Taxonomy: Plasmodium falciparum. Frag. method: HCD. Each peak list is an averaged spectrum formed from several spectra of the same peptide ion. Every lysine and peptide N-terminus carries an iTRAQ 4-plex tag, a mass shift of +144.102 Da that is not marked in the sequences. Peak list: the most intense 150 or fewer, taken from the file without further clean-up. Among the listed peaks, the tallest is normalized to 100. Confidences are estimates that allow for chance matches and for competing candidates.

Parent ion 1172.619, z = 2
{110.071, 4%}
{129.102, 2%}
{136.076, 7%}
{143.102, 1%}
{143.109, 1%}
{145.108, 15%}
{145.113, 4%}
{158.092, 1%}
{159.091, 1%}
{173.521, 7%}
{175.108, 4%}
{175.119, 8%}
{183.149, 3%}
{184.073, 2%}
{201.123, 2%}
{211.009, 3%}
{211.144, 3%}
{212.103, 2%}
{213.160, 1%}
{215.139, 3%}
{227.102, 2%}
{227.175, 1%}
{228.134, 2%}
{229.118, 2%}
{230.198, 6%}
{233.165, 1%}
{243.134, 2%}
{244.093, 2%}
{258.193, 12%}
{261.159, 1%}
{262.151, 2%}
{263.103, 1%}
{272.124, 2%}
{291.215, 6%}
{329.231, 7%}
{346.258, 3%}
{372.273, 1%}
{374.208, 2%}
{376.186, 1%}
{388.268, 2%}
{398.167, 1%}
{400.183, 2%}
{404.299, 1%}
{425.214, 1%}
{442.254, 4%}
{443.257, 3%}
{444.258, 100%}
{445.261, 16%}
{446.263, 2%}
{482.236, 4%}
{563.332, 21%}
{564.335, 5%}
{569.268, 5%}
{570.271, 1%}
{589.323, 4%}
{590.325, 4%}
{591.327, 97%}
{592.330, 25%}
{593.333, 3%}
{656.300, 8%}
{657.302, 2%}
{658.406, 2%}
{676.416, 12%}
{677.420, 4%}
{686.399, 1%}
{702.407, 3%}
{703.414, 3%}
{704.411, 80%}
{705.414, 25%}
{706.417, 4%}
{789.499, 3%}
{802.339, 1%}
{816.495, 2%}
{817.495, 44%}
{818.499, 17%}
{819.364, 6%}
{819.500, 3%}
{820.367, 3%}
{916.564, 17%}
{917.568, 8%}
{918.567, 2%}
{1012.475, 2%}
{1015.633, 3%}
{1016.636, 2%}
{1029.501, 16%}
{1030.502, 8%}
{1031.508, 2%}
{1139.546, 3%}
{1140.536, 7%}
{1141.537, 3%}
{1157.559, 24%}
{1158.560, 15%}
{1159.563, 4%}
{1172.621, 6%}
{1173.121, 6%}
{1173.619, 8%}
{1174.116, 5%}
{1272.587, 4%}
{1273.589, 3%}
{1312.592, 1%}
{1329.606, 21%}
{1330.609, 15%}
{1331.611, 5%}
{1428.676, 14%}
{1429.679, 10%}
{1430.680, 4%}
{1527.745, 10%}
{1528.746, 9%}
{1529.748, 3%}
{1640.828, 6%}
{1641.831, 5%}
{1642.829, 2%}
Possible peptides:
- IADFIIVVGDQPIYSSGYSR	very strong
Modified residues: only the fixed ones | Molecular formula: C105[13C]3H166N25[15N]O32 | Calculated monoisotopic mass: 2343.2232 Da | Matched intensity: 91% | Bond coverage: 18 of 19 | Protein match: Glideosome-associated protein 50 (GAP50, Q8I2X3) | Order taken from the database: P12-I13
Fragment annotation: 136.08 immonium Y, 145.11 tag ion, 158.09 y1-NH3, 175.12 y1, 183.15 int PI-CO, 211.14 int PI, 213.16 int IV, 227.18 int II, 230.20 a1, 233.17 int FI-CO, 244.09 int DQ, 258.19 b1, 261.16 int FI, 262.15 y2, 263.10 int DF, 272.12 int VGD, 329.23 b2, 374.21 int PIY, 376.19 int DFI, 398.17 int GDQP, 400.18 int VGDQ, 425.21 y3, 444.26 b3, 445.26 b3+i, 446.26 b3+2i, 482.24 y4, 563.33 a4, 564.34 a4+i, 569.27 y5, 570.27 y5+i, 591.33 b4, 592.33 b4+i, 593.33 b4+2i, 656.30 y6, 657.30 y6+i, 676.42 a5, 677.42 a5+i, 686.40 b5-H2O, 704.41 b5, 705.41 b5+i, 706.42 b5+2i, 789.50 a6, 802.34 y7-NH3, 817.50 b6, 818.50 b6+i, 819.36 y7, 819.50 b6+2i, 820.37 y7+i, 916.56 b7, 917.57 b7+i, 918.57 b7+2i, 1012.48 y9-NH3, 1015.63 b8, 1016.64 b8+i, 1029.50 y9, 1030.50 y9+i, 1031.51 y9+2i, 1139.55 y10-H2O, 1140.54 y10-NH3, 1141.54 y10-NH3+i, 1157.56 y10, 1158.56 y10+i, 1159.56 y10+2i, 1172.62 p^2, 1173.12 p^2+i, 1173.62 p^2+2i, 1174.12 p^2+3i, 1272.59 y11, 1273.59 y11+i, 1312.59 y12-NH3, 1329.61 y12, 1330.61 y12+i, 1331.61 y12+2i, 1428.68 y13, 1429.68 y13+i, 1430.68 y13+2i, 1527.75 y14, 1528.75 y14+i, 1529.75 y14+2i, 1640.83 y15, 1641.83 y15+i, 1642.83 y15+2i